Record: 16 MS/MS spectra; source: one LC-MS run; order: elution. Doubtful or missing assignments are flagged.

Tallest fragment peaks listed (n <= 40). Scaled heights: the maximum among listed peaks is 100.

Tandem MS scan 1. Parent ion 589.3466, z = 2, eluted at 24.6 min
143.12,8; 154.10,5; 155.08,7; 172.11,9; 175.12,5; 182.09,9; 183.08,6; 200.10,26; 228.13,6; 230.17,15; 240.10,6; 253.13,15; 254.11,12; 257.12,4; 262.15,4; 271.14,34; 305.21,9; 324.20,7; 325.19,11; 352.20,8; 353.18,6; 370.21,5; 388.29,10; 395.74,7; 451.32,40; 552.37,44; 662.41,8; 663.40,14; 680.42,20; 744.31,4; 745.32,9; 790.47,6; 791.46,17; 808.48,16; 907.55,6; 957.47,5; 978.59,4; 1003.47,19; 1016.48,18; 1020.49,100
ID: QAAVQQTK(tmtpro)
Match confidence: very strong
Chemical formula: C44[13C]7H89N13[15N]2O16
Observed mass: 1176.679 Da
Order taken from the database: Q1-A2
Identified fragments: 172.11 [a2] | 182.09 [b2-H2O] | 183.08 [b2-NH3] | 200.10 [b2] | 228.13 [VQ internal] | 253.13 [b3-H2O] | 254.11 [b3-NH3] | 257.12 [QQ internal] | 271.14 [b3] | 305.21 [tag ion] | 352.20 [b4-H2O] | 353.18 [b4-NH3] | 370.21 [b4] | 395.74 [y4-H2O^2] | 451.32 [y1] | 552.37 [y2] | 662.41 [y3-H2O] | 663.40 [y3-NH3] | 680.42 [y3] | 790.47 [y4-H2O] | 791.46 [y4-NH3] | 808.48 [y4] | 907.55 [y5] | 978.59 [y6]

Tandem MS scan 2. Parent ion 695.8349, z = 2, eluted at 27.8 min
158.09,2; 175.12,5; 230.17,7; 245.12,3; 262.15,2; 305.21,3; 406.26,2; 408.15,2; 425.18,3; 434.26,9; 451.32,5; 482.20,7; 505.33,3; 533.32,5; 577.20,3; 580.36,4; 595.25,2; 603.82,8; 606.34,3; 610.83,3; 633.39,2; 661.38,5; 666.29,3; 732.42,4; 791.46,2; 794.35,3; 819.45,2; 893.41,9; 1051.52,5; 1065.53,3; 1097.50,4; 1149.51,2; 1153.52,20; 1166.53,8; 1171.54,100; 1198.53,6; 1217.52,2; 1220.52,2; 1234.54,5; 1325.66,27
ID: (tmtpro)-EVQASM(ox)M(diox)SR
Match confidence: strong
Chemical formula: C48[13C]7H96N14[15N]2O21S2
Observed mass: 1389.655 Da
Order taken from the database: none
Identified fragments: 158.09 [y1-NH3] | 175.12 [y1] | 245.12 [y2-NH3] | 262.15 [y2] | 305.21 [tag ion] | 406.26 [a1] | 408.15 [y3-NH3] | 425.18 [y3] | 434.26 [b1] | 505.33 [a2] | 533.32 [b2] | 595.25 [y5-CH4SO] | 633.39 [a3] | 661.38 [b3] | 666.29 [y6-CH4SO] | 732.42 [b4] | 791.46 [a5] | 794.35 [y7-CH4SO] | 819.45 [b5] | 893.41 [y8-CH4SO] | 1198.53 [b8-H2O]

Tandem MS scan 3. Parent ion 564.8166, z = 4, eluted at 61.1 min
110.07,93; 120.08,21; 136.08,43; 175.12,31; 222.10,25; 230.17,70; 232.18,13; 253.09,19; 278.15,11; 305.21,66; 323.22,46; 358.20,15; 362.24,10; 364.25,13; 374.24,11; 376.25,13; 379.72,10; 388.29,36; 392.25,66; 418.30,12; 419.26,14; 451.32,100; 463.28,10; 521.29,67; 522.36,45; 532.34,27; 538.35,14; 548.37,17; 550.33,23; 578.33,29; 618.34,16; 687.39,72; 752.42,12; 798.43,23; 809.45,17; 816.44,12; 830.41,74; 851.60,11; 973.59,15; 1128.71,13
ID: (tmtpro)-SWHDIEK(tmtpro)DN(deam)AK(tmtpro)
Match confidence: very strong
Chemical formula: C82[13C]21H161N19[15N]6O30
Observed mass: 2255.237 Da
Order taken from the database: I5-N9
Identified fragments: 110.07 [imm. H] | 253.09 [HD internal] | 305.21 [tag ion] | 358.20 [b3^2] | 364.25 [a1] | 392.25 [b1] | 451.32 [y1] | 522.36 [y2] | 550.33 [a2] | 578.33 [b2] | 687.39 [a3] | 830.41 [b4]

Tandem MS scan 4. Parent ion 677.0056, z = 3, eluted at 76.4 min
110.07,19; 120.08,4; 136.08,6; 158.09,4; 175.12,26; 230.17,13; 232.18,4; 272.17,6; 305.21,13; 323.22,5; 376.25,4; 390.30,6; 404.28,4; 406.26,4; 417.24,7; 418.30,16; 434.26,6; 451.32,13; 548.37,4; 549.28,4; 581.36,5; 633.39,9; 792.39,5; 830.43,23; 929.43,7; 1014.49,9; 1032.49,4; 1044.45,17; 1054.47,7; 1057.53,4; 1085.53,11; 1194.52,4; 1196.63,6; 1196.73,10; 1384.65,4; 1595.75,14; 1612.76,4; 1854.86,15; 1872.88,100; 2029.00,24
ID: (tmtpro)-ELEVAESDGQVELER, carrying a sodium ion in place of a proton (+21.982 Da) at an undetermined site
Match confidence: weak
Observed mass: 2027.995 Da
Identified fragments: 158.09 [y1-NH3] | 175.12 [y1] | 305.21 [tag ion] | 406.26 [a1] | 417.24 [y3] | 434.26 [b1] | 830.43 [y7] | 1054.47 [y9] | 1384.65 [b10] | 1595.75 [y14] | 1612.76 [b12] | 2029.00 [prec]

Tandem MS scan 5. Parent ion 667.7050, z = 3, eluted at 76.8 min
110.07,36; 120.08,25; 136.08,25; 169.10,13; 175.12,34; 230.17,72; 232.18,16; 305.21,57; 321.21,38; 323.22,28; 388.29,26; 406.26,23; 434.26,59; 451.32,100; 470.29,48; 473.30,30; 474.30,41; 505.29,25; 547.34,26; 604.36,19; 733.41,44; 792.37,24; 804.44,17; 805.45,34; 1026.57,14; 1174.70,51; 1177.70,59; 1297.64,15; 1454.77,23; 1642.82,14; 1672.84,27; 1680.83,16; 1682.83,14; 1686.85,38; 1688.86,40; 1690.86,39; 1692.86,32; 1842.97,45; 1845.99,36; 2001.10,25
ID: (tmtpro)-EIPETTPVEEVK(tmtpro) and a sodium ion in place of a proton (+21.982 Da), position not fixed by the fragments
Match confidence: weak
Observed mass: 2000.093 Da
Identified fragments: 305.21 [tag ion] | 406.26 [a1] | 434.26 [b1] | 451.32 [y1] | 547.34 [b2] | 1026.57 [y6] | 1454.77 [y10] | 2001.10 [prec]

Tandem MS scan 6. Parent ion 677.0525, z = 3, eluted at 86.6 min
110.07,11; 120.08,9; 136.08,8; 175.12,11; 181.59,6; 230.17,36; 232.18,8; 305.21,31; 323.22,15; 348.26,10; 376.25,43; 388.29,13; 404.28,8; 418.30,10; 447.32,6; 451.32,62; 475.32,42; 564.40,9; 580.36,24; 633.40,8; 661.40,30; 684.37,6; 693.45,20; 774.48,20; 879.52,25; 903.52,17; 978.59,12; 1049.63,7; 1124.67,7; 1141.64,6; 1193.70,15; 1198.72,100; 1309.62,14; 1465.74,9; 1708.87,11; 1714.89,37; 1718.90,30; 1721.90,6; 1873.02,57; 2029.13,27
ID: none found
Observed mass: 2028.136 Da

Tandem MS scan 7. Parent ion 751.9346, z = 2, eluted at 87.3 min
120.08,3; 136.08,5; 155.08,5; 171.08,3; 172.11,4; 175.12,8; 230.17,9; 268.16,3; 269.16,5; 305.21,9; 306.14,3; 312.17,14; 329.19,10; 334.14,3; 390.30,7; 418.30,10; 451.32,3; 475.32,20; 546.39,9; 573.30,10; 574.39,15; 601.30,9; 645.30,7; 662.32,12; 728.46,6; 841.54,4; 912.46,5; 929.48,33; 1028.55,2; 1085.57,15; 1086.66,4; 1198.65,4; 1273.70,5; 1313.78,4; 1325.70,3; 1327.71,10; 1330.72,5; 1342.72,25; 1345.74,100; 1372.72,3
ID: (tmtpro)-LGVPGLP(ox)GYPGR
Match confidence: moderate
Observed mass: 1501.855 Da
Identified fragments: 136.08 [imm. Y] | 155.08 [PG internal] | 171.08 [P(ox)G internal] | 175.12 [y1] | 268.16 [PGL internal] | 305.21 [tag ion] | 312.17 [y3-NH3] | 329.19 [y3] | 334.14 [P(ox)GY internal] | 390.30 [a1] | 418.30 [b1] | 475.32 [b2] | 546.39 [a3] | 574.39 [b3] | 601.30 [PGLP(ox)GY internal] | 645.30 [y6-NH3] | 662.32 [y6] | 728.46 [b5] | 841.54 [b6] | 912.46 [y9-NH3] | 929.48 [y9] | 1028.55 [y10] | 1085.57 [y11]

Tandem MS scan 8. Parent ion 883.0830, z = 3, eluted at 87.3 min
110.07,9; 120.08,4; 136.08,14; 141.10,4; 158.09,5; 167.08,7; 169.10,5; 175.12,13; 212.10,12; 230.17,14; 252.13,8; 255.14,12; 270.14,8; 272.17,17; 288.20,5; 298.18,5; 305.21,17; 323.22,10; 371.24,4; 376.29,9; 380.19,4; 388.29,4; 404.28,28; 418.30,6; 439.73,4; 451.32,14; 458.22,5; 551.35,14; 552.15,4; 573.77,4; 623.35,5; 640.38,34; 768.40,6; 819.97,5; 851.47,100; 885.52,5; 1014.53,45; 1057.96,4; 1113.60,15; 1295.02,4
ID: (tmtpro)-FC(cam)NMETGETC(cam)VYPNPATVPR
Match confidence: strong
Chemical formula: C107[13C]7H176N28[15N]2O36S3
Observed mass: 2646.227 Da
Termini: one end was not made by the enzyme
Order taken from the database: F1-C10, P13-N14, P15-T17
Identified fragments: 120.08 [imm. F] | 136.08 [imm. Y] | 141.10 [PA-CO internal] | 158.09 [y1-NH3] | 169.10 [PA internal] | 175.12 [y1] | 212.10 [PN internal] | 252.13 [PAT-H2O internal] | 255.14 [y2-NH3] | 270.14 [PAT internal] | 272.17 [y2] | 298.18 [TVP internal] | 305.21 [tag ion] | 371.24 [y3] | 380.19 [PNPA internal] | 623.35 [y6-NH3] | 640.38 [y6] | 851.47 [y8] | 1014.53 [y9] | 1113.60 [y10]

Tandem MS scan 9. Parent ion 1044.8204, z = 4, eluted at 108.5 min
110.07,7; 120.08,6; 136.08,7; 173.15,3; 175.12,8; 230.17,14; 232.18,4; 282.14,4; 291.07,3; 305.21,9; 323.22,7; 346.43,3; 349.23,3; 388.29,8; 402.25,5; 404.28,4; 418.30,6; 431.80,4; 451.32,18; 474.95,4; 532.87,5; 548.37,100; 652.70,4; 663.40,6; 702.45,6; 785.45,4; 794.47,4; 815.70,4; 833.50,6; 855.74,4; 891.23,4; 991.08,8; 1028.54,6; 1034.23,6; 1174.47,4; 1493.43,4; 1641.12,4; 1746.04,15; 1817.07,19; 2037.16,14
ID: not identified
Observed mass: 4175.252 Da

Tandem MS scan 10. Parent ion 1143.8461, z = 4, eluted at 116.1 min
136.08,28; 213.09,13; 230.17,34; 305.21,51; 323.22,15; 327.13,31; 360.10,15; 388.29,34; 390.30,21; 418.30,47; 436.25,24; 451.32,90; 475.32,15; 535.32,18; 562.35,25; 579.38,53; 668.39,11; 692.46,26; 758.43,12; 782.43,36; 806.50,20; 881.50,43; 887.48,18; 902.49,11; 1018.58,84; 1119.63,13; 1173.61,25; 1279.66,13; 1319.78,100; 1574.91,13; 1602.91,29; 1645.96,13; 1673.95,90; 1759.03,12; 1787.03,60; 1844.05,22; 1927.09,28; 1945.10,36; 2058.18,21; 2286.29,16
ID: (tmtpro)-LGPGEEK(tmtpro)PWAIGTLLDTN(deam)GLYDEDVC(cam)TPDNLQK(tmtpro)
Match confidence: strong
Chemical formula: C184[13C]21H322N42[15N]6O66S
Observed mass: 4571.355 Da
Order taken from the database: P3-E5, P8-W9, L15-D16, T17-V25, P28-D29
Identified fragments: 136.08 [imm. Y] | 213.09 [PD internal] | 305.21 [tag ion] | 327.13 [PDN internal] | 360.10 [DED internal] | 390.30 [a1] | 418.30 [b1] | 451.32 [y1] | 475.32 [b2] | 562.35 [y2-NH3] | 579.38 [y2] | 692.46 [y3] | 758.43 [b5] | 806.50 [y4] | 887.48 [b6] | 1018.58 [y6] | 1119.63 [y7] | 1279.66 [y8] | 1319.78 [b7] | 1574.91 [a9] | 1602.91 [b9] | 1645.96 [a10] | 1673.95 [b10] | 1759.03 [a11] | 1787.03 [b11] | 1844.05 [b12] | 1927.09 [b13-H2O] | 1945.10 [b13] | 2058.18 [b14] | 2286.29 [b16]

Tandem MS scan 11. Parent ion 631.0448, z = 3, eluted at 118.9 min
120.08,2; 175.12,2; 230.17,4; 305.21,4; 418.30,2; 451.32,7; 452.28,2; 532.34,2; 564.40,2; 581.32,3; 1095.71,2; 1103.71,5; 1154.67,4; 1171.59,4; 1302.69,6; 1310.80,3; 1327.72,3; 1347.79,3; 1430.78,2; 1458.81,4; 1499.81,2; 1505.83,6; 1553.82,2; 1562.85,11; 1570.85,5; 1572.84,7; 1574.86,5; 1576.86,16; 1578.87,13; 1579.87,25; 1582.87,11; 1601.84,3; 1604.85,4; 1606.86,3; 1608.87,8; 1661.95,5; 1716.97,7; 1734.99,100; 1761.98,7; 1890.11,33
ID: (tmtpro)-FELALQLGELK(tmtpro) and a sodium ion in place of a proton (+21.982 Da), position not fixed by the fragments
Match confidence: very weak
Observed mass: 1890.113 Da
Identified fragments: 120.08 [imm. F] | 305.21 [tag ion] | 451.32 [y1] | 452.28 [b1] | 564.40 [y2] | 581.32 [b2] | 1310.80 [y9] | 1327.72 [b9]

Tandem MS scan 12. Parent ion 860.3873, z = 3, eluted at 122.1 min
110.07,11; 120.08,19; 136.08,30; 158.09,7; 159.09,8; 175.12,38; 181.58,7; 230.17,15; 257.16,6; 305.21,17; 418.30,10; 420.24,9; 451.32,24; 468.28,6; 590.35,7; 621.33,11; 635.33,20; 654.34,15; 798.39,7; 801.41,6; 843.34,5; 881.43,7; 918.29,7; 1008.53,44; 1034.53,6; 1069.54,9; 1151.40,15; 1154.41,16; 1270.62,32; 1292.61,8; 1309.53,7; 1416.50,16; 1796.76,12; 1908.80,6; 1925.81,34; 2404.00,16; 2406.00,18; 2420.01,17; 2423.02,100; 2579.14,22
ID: (tmtpro)-YADESGNMDFDNFISC(cam)LVR with a sodium ion in place of a proton (+21.982 Da) (unlocalised)
Match confidence: weak
Observed mass: 2578.140 Da
Identified fragments: 120.08 [imm. F] | 136.08 [imm. Y] | 158.09 [y1-NH3] | 175.12 [y1] | 257.16 [y2-NH3] | 305.21 [tag ion] | 468.28 [b1] | 654.34 [b3] | 1008.53 [y8] | 1270.62 [y10] | 1309.53 [b9] | 1796.76 [y15] | 1908.80 [y16-NH3] | 1925.81 [y16] | 2579.14 [prec]

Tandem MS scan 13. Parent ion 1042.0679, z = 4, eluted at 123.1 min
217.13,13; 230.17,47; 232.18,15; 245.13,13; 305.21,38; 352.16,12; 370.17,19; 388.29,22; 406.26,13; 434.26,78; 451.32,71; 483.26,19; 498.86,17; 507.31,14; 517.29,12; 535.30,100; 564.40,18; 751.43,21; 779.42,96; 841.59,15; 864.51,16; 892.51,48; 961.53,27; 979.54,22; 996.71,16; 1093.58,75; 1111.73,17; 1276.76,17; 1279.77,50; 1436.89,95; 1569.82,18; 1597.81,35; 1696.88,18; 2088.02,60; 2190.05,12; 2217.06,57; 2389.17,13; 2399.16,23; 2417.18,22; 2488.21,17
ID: not identified
Observed mass: 4164.242 Da

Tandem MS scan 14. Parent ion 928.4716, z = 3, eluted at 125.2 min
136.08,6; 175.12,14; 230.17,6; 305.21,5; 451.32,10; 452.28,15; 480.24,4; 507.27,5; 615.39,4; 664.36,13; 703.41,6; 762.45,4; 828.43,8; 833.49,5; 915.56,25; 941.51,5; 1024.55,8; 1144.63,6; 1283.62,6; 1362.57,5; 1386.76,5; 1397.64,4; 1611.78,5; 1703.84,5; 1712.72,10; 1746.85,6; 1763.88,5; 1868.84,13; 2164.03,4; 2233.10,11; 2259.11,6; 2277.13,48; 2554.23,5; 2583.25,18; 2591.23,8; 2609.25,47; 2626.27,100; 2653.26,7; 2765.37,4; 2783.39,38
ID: (tmtpro)-SDGNQLTPEEIENDLVTVVTQR and a sodium ion in place of a proton (+21.982 Da), position not fixed by the fragments
Match confidence: weak
Observed mass: 2782.393 Da
Identified fragments: 175.12 [y1] | 305.21 [tag ion] | 507.27 [b2] | 703.41 [y6] | 915.56 [y8] | 1144.63 [y10] | 1386.76 [y12] | 1397.64 [b10] | 1746.85 [y15-NH3] | 1763.88 [y15] | 1868.84 [b14] | 2164.03 [b17-H2O] | 2259.11 [y20-H2O] | 2277.13 [y20] | 2783.39 [prec]

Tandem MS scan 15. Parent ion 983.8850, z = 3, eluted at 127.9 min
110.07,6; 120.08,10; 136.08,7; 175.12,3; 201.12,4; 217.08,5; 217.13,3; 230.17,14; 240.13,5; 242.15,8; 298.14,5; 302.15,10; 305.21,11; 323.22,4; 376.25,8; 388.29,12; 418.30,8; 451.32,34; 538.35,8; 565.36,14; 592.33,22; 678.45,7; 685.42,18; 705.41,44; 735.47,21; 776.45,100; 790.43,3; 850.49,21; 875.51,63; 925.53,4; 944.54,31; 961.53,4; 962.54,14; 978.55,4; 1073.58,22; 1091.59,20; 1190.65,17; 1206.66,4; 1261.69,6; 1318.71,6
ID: (tmtpro)-ASELAVSEVAGLLQADLQN(deam)GLNK(tmtpro)
Match confidence: very strong
Chemical formula: C116[13C]14H219N29[15N]4O43
Observed mass: 2948.633 Da
Order taken from the database: S2-E3, L12-A15, D16-L17
Identified fragments: 217.08 [SE internal] | 242.15 [LQ internal] | 305.21 [tag ion] | 376.25 [b1] | 451.32 [y1] | 565.36 [y2] | 592.33 [b3] | 678.45 [y3] | 705.41 [b4] | 735.47 [y4] | 776.45 [b5] | 850.49 [y5] | 875.51 [b6] | 944.54 [b7-H2O] | 961.53 [y6-NH3] | 962.54 [b7] | 978.55 [y6] | 1073.58 [b8-H2O] | 1091.59 [b8] | 1190.65 [b9] | 1206.66 [y8] | 1261.69 [b10] | 1318.71 [b11]

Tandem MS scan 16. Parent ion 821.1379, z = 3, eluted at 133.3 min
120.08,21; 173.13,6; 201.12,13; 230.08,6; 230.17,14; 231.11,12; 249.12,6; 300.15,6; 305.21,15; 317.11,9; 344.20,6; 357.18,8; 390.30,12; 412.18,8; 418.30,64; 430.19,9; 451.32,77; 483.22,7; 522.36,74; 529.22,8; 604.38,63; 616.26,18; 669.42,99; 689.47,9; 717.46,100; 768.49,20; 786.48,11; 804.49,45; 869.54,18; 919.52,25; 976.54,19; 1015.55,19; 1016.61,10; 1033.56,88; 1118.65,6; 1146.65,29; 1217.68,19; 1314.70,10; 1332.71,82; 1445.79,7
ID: (tmtpro)-IWISN(deam)GGLADIFTVFAK(tmtpro)
Match confidence: very strong
Chemical formula: C105[13C]14H183N21[15N]4O30
Observed mass: 2460.392 Da
Order taken from the database: none
Identified fragments: 120.08 [imm. F] | 173.13 [IS-CO internal] | 201.12 [IS internal] | 230.08 [N(deam)GG internal] | 231.11 [FT-H2O internal] | 249.12 [FT internal] | 300.15 [LAD internal] | 305.21 [tag ion] | 317.11 [SN(deam)GG internal] | 357.18 [GLAD internal] | 390.30 [a1] | 418.30 [b1] | 451.32 [y1] | 522.36 [y2] | 604.38 [b2] | 669.42 [y3] | 689.47 [a3] | 717.46 [b3] | 768.49 [y4] | 786.48 [b4-H2O] | 804.49 [b4] | 869.54 [y5] | 919.52 [b5] | 976.54 [b6] | 1015.55 [b7-H2O] | 1016.61 [y6] | 1033.56 [b7] | 1118.65 [a8] | 1146.65 [b8] | 1217.68 [b9] | 1314.70 [b10-H2O] | 1332.71 [b10] | 1445.79 [b11]

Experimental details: Sample origin: Mus musculus. Sample details: material: chondrocytes; extract: total protein (unenriched); fraction: 03. Protease: trypsin. The experiment used Orbitrap Fusion Lumos as its mass spectrometer.